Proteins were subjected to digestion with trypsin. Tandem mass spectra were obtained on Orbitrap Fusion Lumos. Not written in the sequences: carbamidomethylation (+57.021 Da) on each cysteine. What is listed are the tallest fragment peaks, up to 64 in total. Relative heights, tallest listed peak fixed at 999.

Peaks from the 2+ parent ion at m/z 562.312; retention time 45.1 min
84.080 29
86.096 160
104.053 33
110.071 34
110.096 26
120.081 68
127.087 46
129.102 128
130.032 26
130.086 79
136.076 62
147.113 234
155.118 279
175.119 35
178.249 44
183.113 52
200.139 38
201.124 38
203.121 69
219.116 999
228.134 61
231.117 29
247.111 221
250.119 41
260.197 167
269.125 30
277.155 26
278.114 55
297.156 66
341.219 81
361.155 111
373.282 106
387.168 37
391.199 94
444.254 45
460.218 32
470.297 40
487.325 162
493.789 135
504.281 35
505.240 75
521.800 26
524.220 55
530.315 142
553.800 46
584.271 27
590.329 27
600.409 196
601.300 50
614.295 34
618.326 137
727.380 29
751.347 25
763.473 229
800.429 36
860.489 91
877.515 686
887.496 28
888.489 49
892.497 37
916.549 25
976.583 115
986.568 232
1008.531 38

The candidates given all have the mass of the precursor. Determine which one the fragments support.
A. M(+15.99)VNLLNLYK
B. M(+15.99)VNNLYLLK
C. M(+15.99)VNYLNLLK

M(+15.99)VNYLNLLK (C). The b and y ions that match come to 6 for A, 9 for B and 12 for C.

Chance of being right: 99%
Peak assignments: 84.080 = imm K-NH3, 86.096 = imm L/I, 104.053 = imm M, 129.102 = y1-H2O, 130.086 = y1-NH3, 136.076 = imm Y, 147.113 = y1, 183.113 = b2-CH4SO, 200.139 = internal LN-CO, 219.116 = a2, 228.134 = internal LN, 247.111 = b2, 250.119 = internal NY-CO, 260.197 = y2, 277.155 = internal YL, 278.114 = internal NY, 297.156 = b3-CH4SO, 341.219 = internal LNL, 361.155 = b3, 373.282 = y3, 391.199 = internal NYL, 460.218 = b4-CH4SO, 470.297 = y4-NH3, 487.325 = y4, 504.281 = internal YLNL, 505.240 = internal NYLN, 524.220 = b4, 530.315 = p-CH4SO 2+, 553.800 = p-NH3 2+, 600.409 = y5, 751.347 = b6, 763.473 = y6, 800.429 = b7-CH4SO, 860.489 = y7-NH3, 877.515 = y7, 976.583 = y8